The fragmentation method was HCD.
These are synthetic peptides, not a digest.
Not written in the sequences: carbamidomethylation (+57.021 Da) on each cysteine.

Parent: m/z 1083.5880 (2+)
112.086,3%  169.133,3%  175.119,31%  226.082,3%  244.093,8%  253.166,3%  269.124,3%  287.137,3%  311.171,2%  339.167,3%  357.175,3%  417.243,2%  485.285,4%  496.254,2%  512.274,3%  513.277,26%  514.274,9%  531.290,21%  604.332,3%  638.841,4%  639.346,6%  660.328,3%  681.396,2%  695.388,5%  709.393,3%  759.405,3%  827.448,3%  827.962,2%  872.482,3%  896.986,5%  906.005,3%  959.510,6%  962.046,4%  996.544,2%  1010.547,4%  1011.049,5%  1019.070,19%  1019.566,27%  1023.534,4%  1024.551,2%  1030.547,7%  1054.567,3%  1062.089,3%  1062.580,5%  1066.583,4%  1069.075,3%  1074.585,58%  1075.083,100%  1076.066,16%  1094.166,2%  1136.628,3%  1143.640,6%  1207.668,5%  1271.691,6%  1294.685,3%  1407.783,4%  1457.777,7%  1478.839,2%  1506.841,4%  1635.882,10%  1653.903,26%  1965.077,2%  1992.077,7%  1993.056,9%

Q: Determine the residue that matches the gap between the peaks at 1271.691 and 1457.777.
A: Taking the difference yields 186.086, in agreement with tryptophan (W), residue mass 186.079.

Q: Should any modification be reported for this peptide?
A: The answer is no.

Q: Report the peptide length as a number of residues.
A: It contains 18 residues.

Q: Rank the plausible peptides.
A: ENIRPVWQLASLVENIER [confident, 99%]

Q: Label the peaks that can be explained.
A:
  112.086 immonium R-NH3
  175.119 y1
  226.082 b2-H2O
  244.093 b2
  287.137 y2-NH3
  339.167 b3-H2O
  357.175 b3
  417.243 y3
  485.285 a4
  496.254 b4-NH3
  513.277 b4
  531.290 y4
  604.332 b10++
  638.841 b11-H2O++
  639.346 b11-NH3++
  660.328 y5
  695.388 b12-H2O++
  709.393 b6
  759.405 y6
  827.448 y14++
  872.482 y7
  896.986 y15-NH3++
  959.510 y8
  962.046 y16++
  996.544 b17++
  1010.547 y17-NH3++
  1011.049 y17-NH3++ M+1
  1019.070 y17++
  1019.566 y17++ M+1
  1023.534 b8
  1030.547 y9
  1074.585 precursor-H2O++
  1075.083 precursor-NH3++
  1136.628 b9
  1143.640 y10
  1207.668 b10
  1271.691 y11
  1294.685 b11
  1407.783 b12
  1457.777 y12
  1478.839 a13
  1506.841 b13
  1635.882 b14
  1653.903 y14
  1992.077 b17

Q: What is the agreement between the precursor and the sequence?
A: The error is +1.0 ppm, given a calculated m/z of 1083.5869.

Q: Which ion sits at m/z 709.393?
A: The peak at m/z 709.393 is assigned to b6, which represents the first 6 residues (ENIRPV), charge 1+.

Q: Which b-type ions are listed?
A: b2, b3, b4, b6, b8, b9, b10, b11, b12, b13, b14 and b17.

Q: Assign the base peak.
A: That's precursor-NH3++ at m/z 1075.083, in other words the whole peptide after loss of ammonia.